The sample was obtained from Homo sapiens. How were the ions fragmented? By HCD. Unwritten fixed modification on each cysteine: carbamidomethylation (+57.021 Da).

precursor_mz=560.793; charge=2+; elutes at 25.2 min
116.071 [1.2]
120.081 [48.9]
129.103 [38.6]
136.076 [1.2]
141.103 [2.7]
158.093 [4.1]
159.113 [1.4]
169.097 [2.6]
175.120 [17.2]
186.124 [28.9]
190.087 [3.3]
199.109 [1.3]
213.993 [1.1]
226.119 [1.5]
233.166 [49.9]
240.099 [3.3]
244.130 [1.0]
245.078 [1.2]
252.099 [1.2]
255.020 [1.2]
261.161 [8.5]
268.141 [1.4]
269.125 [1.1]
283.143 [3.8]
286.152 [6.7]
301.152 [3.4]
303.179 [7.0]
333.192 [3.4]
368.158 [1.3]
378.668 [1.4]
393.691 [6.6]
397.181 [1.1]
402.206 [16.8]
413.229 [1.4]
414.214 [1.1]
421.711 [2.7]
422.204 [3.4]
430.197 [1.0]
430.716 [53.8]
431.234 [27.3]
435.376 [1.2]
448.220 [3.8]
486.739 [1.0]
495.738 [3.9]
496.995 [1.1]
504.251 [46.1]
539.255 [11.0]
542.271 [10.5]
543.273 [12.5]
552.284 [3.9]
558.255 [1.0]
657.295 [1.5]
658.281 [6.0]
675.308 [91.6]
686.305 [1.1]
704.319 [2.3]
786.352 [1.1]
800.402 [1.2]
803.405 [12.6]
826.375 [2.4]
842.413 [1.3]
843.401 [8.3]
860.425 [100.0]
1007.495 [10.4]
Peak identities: 175.120 is y1 +R; 303.179 is y2 +Q; 431.234 is y3 +Q; 675.308 is y5 +DE; 803.405 is y6 +K; 402.206 is y6++; 860.425 is y7 +G; 430.716 is y7++; 1007.495 is y8 +F; 504.251 is y8++; 261.161 is b2 +LF; 158.093 is y1-NH3; 286.152 is y2-NH3; 413.229 is y3-H2O; 414.214 is y3-NH3; 542.271 is y4-H2O; 657.295 is y5-H2O; 658.281 is y5-NH3; 393.691 is y6-NH3++; 842.413 is y7-H2O; 843.401 is y7-NH3; 421.711 is y7-H2O++; 422.204 is y7-NH3++; 495.738 is y8-NH3++; 800.402 is b7-H2O; 233.166 is a2; 552.284 is p-NH3++; 186.124 is int GK; 244.130 is int KD; 245.078 is int DE; 301.152 is int GKD; 333.192 is int FGK; 430.197 is int GKDE; 448.220 is int FGKD; 120.081 is imm(F)
Interpretation: LFGKDEQQR (prob. 0.99)
Mods: none
Elemental formula: C48H77N15O16
Bond coverage: 7 of 8
Protein's organism: Homo sapiens
Residues the ladder does not order: D5-E6